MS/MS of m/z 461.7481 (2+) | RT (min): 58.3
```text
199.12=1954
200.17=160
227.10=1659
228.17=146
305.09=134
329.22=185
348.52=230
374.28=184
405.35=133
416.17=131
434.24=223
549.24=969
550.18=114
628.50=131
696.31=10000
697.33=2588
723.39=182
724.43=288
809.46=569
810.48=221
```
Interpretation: LLFDETGK [confident]
PTMs: none
Elemental formula: C42H67N9O14
Theoretical neutral mass: 921.4807 Da
Cleavages seen: 4 of 7
Protein: P146 adhesin like-protein, p97 paralog (p146, Q5ZZM3)
Specificity: one end was not made by the enzyme
Order taken from the database: E5-K8
Marked peaks:
434.24,y4
549.24,y5 +D
696.31,y6 +F
348.52,y6(2+)
809.46,y7 +L
227.10,b2 +LL
374.28,b3 +F
416.17,y4-H2O
199.12,a2
550.18,y5 iso1
697.33,y6 iso1
810.48,y7 iso1

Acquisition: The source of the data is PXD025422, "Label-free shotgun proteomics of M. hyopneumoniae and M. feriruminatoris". The study covers Mesomycoplasma hyopneumoniae 232 and Mycoplasma feriruminatoris. Whole-proteome label-free shotgun comparison of a slow-growing mycoplasma (M. hyopneumoniae) and a fast-growing one (M. feriruminatoris) to study proteome features linked to growth rate. Cells of each species were grown in their own medium, lysed with urea or SDS buffer, with two biological replicates per condition and species. The sample: strain: 232; material: cells; medium: Hayflick medium without glucose with 0.5% sodium pyruvate; time: 48 h growth. Peptides were produced with trypsin as the protease. Peptides were fragmented with CID and the spectra were recorded on LTQ Orbitrap Velos. Low-resolution MS/MS; allow 0.5 m/z on fragment masses.